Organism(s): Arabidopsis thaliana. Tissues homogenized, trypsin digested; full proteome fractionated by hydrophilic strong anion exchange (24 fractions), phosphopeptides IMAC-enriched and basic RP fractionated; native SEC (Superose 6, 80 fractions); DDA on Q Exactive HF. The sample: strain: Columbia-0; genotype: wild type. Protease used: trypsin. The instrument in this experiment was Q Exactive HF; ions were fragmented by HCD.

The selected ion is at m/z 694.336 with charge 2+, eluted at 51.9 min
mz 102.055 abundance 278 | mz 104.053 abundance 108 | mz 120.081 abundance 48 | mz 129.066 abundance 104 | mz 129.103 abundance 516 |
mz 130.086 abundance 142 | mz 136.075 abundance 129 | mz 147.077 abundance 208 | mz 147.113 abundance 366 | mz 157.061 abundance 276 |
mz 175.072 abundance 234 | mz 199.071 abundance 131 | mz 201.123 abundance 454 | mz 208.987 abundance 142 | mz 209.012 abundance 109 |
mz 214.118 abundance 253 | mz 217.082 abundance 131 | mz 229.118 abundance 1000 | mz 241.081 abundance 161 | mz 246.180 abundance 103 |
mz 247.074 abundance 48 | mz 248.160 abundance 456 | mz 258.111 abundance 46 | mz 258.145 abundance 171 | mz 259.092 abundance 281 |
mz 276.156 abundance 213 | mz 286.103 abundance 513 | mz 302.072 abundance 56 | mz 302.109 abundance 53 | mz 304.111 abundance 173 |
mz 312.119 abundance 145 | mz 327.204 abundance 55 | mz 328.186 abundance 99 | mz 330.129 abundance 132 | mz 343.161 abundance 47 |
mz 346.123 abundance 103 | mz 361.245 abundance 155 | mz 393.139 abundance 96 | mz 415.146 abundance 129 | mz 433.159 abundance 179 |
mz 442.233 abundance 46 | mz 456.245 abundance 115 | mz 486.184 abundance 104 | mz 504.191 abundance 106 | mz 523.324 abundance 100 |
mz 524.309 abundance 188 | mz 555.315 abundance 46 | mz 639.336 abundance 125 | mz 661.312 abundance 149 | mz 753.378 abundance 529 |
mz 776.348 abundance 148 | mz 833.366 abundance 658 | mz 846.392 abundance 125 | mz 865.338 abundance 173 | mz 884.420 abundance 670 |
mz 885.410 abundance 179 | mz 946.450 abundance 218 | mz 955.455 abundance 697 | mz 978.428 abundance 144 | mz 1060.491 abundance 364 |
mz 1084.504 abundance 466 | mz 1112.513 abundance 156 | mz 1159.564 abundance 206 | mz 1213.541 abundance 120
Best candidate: VEVNLGDGNEDVK
Confidence: 0.99
PTMs: none; Molecular formula: C57H94N16O24; Calculated mass: 1386.6627 Da; Order not fixed by the main ion series: V1-E2, G8-D11
Assigned peaks: b2 229.118; y8 833.366; y1-H2O 129.103; a2 201.123; y1 147.113; y10 1060.491; immonium E 102.055; y9 946.450; y11 1159.564; y6 661.312; y7 776.348; y1-NH3 130.086; internal-EVNL 456.245; y2 246.180; b3 328.186; internal-VNL 327.204; internal-EVN 343.161; b4 442.233; b5 555.315
Probable co-eluting peptide: SSEEAMNDYITK (2+, m/z 694.31): b2 175.072; y2 248.160; y3 361.245; b4 433.159; b5 504.191; y4 524.309; y5 639.336; y6 753.378; y7 884.420; y8 955.455; y9 1084.504; y10 1213.541